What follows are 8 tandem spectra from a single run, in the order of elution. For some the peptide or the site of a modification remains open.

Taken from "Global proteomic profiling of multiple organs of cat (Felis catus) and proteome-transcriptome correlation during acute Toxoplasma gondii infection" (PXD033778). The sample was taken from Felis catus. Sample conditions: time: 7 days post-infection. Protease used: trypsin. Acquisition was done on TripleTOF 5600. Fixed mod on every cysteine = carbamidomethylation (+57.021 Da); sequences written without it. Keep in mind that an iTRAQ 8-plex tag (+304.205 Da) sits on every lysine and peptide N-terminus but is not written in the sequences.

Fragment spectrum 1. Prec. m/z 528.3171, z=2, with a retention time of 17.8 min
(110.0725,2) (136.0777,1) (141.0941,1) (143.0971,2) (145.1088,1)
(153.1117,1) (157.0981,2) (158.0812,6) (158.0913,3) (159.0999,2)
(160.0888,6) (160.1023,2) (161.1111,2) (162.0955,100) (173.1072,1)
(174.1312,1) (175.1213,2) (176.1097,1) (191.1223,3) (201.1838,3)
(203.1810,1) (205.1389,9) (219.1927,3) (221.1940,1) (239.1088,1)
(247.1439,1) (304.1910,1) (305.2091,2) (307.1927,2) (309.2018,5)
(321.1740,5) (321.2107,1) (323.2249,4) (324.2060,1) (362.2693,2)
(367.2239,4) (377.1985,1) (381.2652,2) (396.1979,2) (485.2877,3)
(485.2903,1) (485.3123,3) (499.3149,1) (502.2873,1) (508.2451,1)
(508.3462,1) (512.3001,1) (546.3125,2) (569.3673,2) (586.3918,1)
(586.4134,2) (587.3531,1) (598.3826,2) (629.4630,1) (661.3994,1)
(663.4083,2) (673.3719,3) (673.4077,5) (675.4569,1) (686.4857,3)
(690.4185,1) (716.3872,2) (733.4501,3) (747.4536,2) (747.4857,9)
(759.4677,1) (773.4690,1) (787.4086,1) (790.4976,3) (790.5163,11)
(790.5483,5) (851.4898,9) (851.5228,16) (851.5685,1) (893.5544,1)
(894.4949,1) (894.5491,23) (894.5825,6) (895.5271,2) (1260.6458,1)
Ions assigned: no ion series assigned
Possible sequences: not identified

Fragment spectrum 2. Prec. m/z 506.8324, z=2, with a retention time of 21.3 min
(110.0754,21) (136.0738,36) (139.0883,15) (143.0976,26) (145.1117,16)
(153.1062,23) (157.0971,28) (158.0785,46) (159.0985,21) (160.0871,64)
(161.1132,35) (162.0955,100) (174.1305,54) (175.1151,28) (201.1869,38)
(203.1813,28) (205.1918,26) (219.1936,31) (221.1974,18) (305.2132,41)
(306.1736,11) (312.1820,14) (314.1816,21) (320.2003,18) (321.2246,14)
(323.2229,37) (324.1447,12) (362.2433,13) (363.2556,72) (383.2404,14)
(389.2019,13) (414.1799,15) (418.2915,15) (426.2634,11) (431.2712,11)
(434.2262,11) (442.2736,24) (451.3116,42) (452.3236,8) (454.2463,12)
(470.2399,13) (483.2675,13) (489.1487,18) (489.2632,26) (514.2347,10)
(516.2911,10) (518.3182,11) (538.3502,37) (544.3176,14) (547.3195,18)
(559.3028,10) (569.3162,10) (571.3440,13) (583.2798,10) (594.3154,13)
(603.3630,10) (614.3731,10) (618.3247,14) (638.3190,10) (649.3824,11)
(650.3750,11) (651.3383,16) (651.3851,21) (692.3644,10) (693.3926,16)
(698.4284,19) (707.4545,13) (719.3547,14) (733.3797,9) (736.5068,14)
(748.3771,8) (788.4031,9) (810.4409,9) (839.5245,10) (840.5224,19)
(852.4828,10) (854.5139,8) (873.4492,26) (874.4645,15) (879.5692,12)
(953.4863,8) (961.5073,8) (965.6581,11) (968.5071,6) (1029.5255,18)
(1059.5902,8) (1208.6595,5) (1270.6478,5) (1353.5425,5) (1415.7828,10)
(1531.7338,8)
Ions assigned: no ion series assigned
Possible sequences: no confident match

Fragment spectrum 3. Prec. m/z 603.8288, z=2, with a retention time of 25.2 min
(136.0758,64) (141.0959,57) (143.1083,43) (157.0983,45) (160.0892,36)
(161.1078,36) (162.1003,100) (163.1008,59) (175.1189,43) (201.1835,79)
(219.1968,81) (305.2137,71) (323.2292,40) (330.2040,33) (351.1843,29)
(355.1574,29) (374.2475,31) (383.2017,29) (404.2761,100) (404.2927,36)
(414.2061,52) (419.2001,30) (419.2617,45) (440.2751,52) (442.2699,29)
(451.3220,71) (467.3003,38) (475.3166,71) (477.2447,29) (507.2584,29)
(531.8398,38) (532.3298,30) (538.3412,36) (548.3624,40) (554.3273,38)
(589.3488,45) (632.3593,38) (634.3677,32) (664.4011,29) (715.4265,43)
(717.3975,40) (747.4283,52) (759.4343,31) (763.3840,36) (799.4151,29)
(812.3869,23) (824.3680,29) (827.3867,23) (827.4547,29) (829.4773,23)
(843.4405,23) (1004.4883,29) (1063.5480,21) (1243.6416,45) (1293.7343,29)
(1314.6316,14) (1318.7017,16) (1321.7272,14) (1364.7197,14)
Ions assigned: no ion series assigned
Possible sequences: no peptide assigned

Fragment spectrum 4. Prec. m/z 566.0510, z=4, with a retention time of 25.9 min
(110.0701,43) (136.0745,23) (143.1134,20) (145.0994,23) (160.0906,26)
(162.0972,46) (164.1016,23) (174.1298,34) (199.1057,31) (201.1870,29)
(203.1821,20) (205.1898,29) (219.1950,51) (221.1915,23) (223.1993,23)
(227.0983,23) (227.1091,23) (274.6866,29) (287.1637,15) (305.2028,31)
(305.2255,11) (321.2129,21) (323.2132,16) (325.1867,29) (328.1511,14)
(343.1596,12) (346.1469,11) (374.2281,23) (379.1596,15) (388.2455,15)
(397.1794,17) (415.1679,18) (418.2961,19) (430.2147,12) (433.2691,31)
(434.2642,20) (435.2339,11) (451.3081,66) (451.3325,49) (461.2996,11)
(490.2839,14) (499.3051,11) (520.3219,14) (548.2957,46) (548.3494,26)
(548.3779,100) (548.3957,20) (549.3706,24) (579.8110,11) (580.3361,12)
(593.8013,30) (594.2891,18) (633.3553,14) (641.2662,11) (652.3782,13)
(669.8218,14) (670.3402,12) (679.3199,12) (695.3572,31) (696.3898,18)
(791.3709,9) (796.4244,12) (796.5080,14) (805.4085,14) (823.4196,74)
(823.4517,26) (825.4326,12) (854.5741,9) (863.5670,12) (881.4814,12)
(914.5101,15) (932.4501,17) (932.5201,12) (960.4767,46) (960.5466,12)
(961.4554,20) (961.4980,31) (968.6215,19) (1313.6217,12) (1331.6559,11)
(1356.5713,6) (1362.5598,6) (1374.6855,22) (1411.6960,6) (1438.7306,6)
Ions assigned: {"y2 +PK": 548.3779, "y2(2+)": 274.6866, "b1 +Q": 433.2691, "b2 +D": 548.2957, "b3 +F": 695.3572, "b4 +Q": 823.4196, "b5 +H": 960.4767, "b7(2+) +PE": 593.8013, "b9 +TS": 1374.6855, "b4-H2O": 805.4085, "b9-NH3(2+)": 679.3199, "internal PET": 328.1511, "immonium H": 110.0701}
Possible sequences:
  QDFQHPETSPELPK | good, 85%
  other | speculative, 15%
Chemical formula: C87[13C]14H157N25[15N]2O31
Monoisotopic mass: 2260.1949 Da
Explained intensity: 26%

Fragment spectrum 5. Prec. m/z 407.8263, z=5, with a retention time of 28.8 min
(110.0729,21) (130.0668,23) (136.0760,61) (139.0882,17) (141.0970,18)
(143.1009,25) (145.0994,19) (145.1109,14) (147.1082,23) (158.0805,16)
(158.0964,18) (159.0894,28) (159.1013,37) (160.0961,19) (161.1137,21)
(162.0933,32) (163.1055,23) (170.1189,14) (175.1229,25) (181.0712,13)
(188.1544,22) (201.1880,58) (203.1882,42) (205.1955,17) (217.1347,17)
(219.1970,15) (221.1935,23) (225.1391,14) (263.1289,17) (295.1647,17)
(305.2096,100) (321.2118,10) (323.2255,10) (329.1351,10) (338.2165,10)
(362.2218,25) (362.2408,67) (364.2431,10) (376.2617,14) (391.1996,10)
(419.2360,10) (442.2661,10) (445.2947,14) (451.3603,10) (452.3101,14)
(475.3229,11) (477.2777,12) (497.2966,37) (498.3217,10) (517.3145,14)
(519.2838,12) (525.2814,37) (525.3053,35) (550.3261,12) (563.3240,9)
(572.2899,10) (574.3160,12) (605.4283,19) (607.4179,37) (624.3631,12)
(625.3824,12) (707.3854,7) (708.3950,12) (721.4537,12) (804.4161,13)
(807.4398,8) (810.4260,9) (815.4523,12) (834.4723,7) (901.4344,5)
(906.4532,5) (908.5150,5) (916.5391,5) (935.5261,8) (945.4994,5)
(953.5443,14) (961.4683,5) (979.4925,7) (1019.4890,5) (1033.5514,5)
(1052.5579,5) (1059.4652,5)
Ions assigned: no ion series assigned
Possible sequences: unknown

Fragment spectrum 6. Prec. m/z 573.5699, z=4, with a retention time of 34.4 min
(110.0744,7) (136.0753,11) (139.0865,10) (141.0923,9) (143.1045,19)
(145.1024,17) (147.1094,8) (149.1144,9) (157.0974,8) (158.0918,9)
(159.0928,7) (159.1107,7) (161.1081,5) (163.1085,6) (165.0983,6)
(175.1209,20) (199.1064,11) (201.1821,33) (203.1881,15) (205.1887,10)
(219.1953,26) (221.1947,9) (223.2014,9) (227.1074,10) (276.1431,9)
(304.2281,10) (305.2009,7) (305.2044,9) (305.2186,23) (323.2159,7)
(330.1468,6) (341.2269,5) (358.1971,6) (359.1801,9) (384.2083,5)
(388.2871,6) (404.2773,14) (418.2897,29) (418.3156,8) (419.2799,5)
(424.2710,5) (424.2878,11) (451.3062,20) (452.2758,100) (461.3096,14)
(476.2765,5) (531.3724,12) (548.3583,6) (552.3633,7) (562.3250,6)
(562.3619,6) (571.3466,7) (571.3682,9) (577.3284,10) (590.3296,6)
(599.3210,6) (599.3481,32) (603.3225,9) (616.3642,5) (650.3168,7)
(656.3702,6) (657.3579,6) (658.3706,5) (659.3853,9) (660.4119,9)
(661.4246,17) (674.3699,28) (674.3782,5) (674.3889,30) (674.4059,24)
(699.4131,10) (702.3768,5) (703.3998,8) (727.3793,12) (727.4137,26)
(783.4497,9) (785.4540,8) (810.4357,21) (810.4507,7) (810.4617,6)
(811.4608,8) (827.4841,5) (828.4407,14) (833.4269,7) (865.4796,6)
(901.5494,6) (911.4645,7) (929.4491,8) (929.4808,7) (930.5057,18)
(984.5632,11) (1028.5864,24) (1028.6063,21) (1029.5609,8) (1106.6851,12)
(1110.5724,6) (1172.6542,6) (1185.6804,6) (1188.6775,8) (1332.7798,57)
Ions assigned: {"y1 +R": 175.1209, "y4 +TTV": 476.2765, "y5 +T": 577.3284, "y6 +P": 674.3782, "y7 +K": 1106.6851, "y9 +PE": 1332.7798, "b1 +F": 452.2758, "b2 +F": 599.3481, "b3 +Q": 727.4137, "b4 +T": 828.4407, "y1-NH3": 158.0918, "y6-H2O": 656.3702, "y6-NH3": 657.3579, "y9-NH3(2+)": 658.3706, "b4-H2O": 810.4507, "a1": 424.2878, "a2": 571.3466, "a3": 699.4131, "internal TMP": 330.1468}
Possible sequences:
  FFQTMPEKPTTTVR | firm, 99%
Chemical formula: C90[13C]14H167N25[15N]2O28S
Monoisotopic mass: 2290.2605 Da
Explained intensity: 29%

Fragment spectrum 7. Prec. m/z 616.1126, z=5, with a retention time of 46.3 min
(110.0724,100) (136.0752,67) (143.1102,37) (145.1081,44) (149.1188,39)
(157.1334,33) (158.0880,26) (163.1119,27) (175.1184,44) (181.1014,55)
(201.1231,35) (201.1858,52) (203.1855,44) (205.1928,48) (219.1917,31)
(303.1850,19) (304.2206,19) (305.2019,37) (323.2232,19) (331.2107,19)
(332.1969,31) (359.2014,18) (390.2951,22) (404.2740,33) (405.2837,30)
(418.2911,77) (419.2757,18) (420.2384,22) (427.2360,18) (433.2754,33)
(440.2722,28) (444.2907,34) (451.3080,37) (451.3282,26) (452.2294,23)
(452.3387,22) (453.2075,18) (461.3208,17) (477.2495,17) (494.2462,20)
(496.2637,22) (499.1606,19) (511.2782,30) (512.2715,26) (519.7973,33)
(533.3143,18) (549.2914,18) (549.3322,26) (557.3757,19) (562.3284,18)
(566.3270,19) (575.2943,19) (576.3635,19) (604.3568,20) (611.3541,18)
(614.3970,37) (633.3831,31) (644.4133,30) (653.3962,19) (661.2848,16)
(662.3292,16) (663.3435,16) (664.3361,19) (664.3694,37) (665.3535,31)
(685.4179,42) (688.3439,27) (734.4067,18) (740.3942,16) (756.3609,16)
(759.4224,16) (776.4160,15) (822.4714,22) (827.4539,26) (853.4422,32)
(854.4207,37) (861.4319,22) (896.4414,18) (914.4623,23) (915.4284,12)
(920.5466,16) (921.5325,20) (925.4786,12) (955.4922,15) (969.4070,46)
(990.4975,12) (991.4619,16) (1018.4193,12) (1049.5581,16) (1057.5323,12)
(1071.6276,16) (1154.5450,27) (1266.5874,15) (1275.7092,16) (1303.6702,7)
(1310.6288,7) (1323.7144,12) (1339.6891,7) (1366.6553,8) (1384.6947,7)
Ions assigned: no ion series assigned
Possible sequences: no peptide assigned

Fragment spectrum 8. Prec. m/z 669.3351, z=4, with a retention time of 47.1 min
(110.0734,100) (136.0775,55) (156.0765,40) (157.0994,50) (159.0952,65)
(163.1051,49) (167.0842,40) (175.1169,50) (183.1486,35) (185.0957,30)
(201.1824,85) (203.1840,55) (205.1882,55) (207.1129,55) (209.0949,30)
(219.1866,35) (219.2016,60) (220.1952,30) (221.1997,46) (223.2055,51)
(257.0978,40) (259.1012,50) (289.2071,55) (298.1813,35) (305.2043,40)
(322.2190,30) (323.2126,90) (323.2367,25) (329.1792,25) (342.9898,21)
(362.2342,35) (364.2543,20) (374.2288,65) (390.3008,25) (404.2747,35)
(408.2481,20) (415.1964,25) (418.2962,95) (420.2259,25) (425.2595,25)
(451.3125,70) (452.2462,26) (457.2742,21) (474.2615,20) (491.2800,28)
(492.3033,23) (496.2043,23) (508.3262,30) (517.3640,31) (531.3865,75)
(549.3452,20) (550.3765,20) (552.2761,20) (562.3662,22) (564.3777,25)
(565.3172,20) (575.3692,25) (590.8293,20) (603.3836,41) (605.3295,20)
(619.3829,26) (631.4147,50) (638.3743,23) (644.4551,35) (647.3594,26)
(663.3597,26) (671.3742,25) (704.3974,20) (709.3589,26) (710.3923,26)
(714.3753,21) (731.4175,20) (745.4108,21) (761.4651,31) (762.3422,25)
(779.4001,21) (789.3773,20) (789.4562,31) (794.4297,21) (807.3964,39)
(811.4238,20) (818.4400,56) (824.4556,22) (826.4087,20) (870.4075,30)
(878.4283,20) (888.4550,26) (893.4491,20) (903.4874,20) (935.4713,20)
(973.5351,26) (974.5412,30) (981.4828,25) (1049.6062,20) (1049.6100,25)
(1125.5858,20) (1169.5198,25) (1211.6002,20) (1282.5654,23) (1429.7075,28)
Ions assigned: no ion series assigned
Possible sequences: unidentified